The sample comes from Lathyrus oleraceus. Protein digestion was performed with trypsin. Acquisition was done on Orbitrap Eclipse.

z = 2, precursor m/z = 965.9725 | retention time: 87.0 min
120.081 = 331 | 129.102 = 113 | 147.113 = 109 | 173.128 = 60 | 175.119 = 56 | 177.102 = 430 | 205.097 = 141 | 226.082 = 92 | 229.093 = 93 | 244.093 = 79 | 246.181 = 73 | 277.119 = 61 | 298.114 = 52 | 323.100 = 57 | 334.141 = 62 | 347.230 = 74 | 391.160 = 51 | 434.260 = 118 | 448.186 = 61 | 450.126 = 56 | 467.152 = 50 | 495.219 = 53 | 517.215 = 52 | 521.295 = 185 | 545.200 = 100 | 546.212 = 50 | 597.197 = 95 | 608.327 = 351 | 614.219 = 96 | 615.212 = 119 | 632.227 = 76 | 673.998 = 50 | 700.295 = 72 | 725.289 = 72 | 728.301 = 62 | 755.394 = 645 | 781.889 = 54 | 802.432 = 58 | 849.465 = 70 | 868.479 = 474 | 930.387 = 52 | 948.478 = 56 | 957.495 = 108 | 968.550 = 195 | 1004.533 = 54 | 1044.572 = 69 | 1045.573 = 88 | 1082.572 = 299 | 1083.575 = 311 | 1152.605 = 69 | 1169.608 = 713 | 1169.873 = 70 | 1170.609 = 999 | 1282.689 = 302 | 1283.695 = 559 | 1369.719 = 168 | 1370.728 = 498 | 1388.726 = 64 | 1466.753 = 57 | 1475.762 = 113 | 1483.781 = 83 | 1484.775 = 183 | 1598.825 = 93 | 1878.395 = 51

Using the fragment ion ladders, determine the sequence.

The precursor has m/z 965.9725 and charge 2+, which gives a neutral mass of 1929.930 Da.

We read the y series from the C-terminus, starting from water plus a proton (19.018):
y1 147.113: +128.095 = K
y2 246.181: +99.068 = V
y3 347.230: +101.049 = T
y4 434.260: +87.030 = S
y5 521.295: +87.035 = S
y6 608.327: +87.032 = S
y7 755.394: +147.067 = F
y8 868.479: +113.085 = L/I
y10 1082.572: +214.093 = maybe D + V; order not shown
y11 1169.608: +87.036 = S
y12 1282.689: +113.081 = L/I
y13 1369.719: +87.030 = S
y14 1483.781: +114.062 = N
Step from the last y ion to MH+: 447.16 = a gap of unknown composition

Series: b; read from: N-terminus; start: a proton (1.007):
b2 205.097: +204.090 = maybe F + G; order not shown
b3 334.141: +129.044 = E
b4 448.186: +114.045 = N

So far the sequence reads [gap 204.090]ENNSLS[gap 214.093]LFSSSTVK, with masses in place of the unread parts. L is written for L/I.

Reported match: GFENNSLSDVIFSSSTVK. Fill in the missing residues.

204.090 = GF (calculated 204.090)
214.093 = DV (calculated 214.095)
Its calculated mass is 1929.932 Da, and the precursor gives 1929.930.

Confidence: 99%
Explained peaks:
1170.609  y11 isotope
1169.608  y11
755.394  y7
868.479  y8
177.102  a2
608.327  y6
120.081  imm. F
1083.575  y10 isotope
1282.689  y12
1082.572  y10
521.295  y5
1369.719  y13
205.097  b2
434.260  y4
129.102  y1-H2O
147.113  y1
545.200  b5-NH3
229.093  internal-NN
226.082  internal-EN-H2O
1483.781  y14
244.093  internal-EN
632.227  b6-NH3
347.230  y3
246.181  y2
334.141  b3
448.186  b4
277.119  internal-FE
1466.753  y14-NH3
391.160  internal-FEN